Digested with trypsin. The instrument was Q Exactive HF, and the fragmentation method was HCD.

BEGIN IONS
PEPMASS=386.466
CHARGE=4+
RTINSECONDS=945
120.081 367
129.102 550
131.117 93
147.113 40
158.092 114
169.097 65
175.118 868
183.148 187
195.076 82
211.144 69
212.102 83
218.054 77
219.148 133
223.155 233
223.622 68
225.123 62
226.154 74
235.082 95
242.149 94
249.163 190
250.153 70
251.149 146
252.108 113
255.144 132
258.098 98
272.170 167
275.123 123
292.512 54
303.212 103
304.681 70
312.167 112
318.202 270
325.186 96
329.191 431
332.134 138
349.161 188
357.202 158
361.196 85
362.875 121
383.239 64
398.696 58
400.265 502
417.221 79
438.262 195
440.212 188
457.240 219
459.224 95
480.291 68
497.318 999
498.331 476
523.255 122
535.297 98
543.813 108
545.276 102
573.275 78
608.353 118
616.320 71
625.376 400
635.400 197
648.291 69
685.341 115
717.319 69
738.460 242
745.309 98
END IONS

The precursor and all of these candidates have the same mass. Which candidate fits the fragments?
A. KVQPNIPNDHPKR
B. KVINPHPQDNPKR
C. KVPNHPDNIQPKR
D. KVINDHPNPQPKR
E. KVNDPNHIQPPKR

Choose E, KVNDPNHIQPPKR. The matched b and y ions number 3 for A, 3 for B, 3 for C, 5 for D and 12 for E.

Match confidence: 99%
Peak annotations:
* 175.12 = y1
* 303.21 = y2
* 400.27 = y3
* 497.32 = y4
* 249.16 = y4^2
* 625.38 = y5
* 738.46 = y6
* 438.26 = y7^2
* 292.51 = y7^3
* 543.81 = y9^2
* 362.88 = y9^3
* 457.24 = b4
* 158.09 = y1-NH3
* 383.24 = y3-NH3
* 480.29 = y4-NH3
* 608.35 = y5-NH3
* 304.68 = y5-NH3^2
* 535.30 = y9-NH3^2
* 211.14 = b2-NH3
* 325.19 = b3-NH3
* 440.21 = b4-NH3
* 212.10 = internal PN
* 223.16 = internal HI-CO
* 226.15 = internal PK
* 242.15 = internal IQ
* 251.15 = internal HI
* 252.11 = internal NH
* 349.16 = internal PNH